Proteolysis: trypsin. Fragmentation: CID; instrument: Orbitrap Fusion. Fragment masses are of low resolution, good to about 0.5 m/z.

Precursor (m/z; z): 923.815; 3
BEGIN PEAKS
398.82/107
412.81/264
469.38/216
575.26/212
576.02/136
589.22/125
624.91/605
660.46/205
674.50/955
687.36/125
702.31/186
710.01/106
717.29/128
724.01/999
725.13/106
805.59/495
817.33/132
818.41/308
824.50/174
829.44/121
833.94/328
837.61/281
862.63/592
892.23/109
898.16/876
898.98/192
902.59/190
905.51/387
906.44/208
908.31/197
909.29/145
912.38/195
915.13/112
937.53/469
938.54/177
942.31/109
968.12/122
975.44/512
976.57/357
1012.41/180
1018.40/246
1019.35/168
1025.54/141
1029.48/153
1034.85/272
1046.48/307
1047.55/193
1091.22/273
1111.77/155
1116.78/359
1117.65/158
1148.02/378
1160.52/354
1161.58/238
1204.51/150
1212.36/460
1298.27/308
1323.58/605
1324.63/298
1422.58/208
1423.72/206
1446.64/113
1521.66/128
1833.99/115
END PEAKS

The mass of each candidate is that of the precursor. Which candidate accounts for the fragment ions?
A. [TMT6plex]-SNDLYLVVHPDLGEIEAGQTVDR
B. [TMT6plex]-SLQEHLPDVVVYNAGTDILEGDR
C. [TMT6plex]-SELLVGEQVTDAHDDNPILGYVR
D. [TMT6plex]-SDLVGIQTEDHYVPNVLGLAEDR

Choice B ([TMT6plex]-SLQEHLPDVVVYNAGTDILEGDR). The counts of b and y ions that match are 7 for A, 27 for B, 7 for C and 5 for D.

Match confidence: 99%
Fragment ions: b5 2+ = 412.81, b6 2+ = 469.38, b8 2+ = 575.26, y5 = 589.22, b9 2+ = 624.91, b10 2+ = 674.50, b4 = 687.36, y6 = 702.31, b11 2+ = 724.01, b12 2+ = 805.59, y7 = 817.33, y22 3+ = 818.41, b5 = 824.50, b13 2+ = 862.63, b14 2+ = 898.16, b6 = 937.53, b6 iso1 = 938.54, b16-H2O 2+ = 968.12, y9 = 975.44, y9 iso1 = 976.57, b17-H2O 2+ = 1025.54, y10-NH3 = 1029.48, b17 2+ = 1034.85, y10 = 1046.48, y10 iso1 = 1047.55, b18 2+ = 1091.22, b19 2+ = 1148.02, y11 = 1160.52, y11 iso1 = 1161.58, b20 2+ = 1212.36, b22 2+ = 1298.27, y12 = 1323.58, y12 iso1 = 1324.63, y13 = 1422.58, y13 iso1 = 1423.72, b11 = 1446.64, y14 = 1521.66, b15-H2O = 1833.99